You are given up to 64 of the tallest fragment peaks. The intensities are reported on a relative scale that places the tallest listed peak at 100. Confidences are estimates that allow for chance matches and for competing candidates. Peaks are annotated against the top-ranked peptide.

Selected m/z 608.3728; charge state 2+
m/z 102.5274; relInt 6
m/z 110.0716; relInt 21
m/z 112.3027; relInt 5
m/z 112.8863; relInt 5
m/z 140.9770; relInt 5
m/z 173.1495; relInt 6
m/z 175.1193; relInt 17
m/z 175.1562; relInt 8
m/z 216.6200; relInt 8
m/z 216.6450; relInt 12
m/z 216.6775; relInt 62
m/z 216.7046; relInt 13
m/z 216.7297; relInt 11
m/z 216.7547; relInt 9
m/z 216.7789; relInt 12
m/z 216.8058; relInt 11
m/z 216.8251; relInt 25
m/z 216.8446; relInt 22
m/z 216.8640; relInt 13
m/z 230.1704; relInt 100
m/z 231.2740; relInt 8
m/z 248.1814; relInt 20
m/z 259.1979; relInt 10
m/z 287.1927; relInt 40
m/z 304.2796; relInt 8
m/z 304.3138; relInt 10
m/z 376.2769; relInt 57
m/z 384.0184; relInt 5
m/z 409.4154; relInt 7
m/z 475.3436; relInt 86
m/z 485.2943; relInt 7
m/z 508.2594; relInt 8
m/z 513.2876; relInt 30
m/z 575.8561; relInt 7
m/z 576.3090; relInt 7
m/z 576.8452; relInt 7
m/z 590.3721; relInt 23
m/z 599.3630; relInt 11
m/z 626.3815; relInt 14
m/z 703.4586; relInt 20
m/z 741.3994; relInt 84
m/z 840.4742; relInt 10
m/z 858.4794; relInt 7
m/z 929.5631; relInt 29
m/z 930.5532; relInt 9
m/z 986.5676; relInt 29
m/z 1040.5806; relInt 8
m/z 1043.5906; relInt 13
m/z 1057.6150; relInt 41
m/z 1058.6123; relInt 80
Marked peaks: {"whole tag": 230.1704, "a(1)": 259.1979, "b(1)": 287.1927, "y(1)": 376.2769, "y(2)": 475.3436, "a(3)": 485.2943, "b(3)": 513.2876, "y(3)": 590.3721, "prec-H2O^2": 599.3630, "b(4)": 626.3815, "y(4)": 703.4586, "b(5)": 741.3994, "b(6)": 840.4742, "y(6)": 929.5631}
Candidate: (tmt)-GPELDVK(tmt)
Estimated probability: 0.95
Not ruled out: none
PTMs: a TMT 6/10/11-plex tag on the N-terminus and a TMT 6/10/11-plex tag on K7
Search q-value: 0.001
Protein: AHNAK nucleoprotein (Ahnak, A0ABK0LFP9)
Organism: Rattus norvegicus
Measured neutral mass: 1214.731 Da

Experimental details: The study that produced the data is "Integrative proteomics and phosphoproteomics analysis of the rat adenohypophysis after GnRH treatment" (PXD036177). The sample was prepared from Rattus norvegicus. Conditions of this sample: material: adenohypophysis; multiplexed conditions: negative control and GnRH (gonadorelin) treated. The peptides come from proteins digested with trypsin. The measurements used Q Exactive HF as the mass spectrometer and HCD for fragmentation.